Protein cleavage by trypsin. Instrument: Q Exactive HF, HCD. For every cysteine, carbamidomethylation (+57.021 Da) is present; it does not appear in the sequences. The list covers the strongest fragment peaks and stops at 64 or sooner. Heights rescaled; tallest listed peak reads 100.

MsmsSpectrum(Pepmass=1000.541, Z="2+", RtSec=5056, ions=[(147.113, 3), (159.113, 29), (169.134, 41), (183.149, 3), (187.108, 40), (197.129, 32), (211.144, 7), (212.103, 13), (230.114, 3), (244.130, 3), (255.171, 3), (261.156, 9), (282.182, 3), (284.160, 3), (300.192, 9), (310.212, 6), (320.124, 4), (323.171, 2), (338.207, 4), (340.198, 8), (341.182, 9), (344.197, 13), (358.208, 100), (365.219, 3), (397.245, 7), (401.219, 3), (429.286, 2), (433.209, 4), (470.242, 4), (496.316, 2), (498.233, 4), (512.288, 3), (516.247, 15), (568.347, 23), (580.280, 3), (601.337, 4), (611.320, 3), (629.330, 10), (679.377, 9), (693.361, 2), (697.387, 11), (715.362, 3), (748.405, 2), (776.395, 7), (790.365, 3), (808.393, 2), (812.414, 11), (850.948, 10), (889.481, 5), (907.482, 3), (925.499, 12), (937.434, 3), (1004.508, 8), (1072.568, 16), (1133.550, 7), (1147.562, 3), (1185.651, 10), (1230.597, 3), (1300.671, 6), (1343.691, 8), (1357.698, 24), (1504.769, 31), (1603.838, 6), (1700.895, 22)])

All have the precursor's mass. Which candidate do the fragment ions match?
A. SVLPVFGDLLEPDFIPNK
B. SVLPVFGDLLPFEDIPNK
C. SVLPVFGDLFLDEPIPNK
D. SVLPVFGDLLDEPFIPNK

Answer: C
b and y ions that find a matching peak: 16 for A, 17 for B, 20 for C and 16 for D.

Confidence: secure, 99%
Ion assignments: 147.11 = y1, 159.11 = a2, 169.13 = internal PV-28, 183.15 = internal LP-28, 187.11 = b2, 197.13 = internal PV, 211.14 = internal LP, 212.10 = internal PN, 244.13 = y2-17, 261.16 = y2, 282.18 = b3-18, 300.19 = b3, 310.21 = internal VLP, 320.12 = internal FGD, 340.20 = y3-18, 341.18 = y3-17, 344.20 = internal PVF, 358.21 = y3, 397.25 = b4, 401.22 = internal PVFG, 433.21 = internal FGDL, 496.32 = b5, 516.25 = internal PVFGD, 568.35 = y5, 629.33 = internal PVFGDL, 679.38 = y6-18, 697.39 = y6, 812.41 = y7, 850.95 = y15^2, 907.48 = y16^2, 925.50 = y8, 1072.57 = y9, 1185.65 = y10, 1300.67 = y11, 1357.70 = y12, 1504.77 = y13, 1603.84 = y14, 1700.90 = y15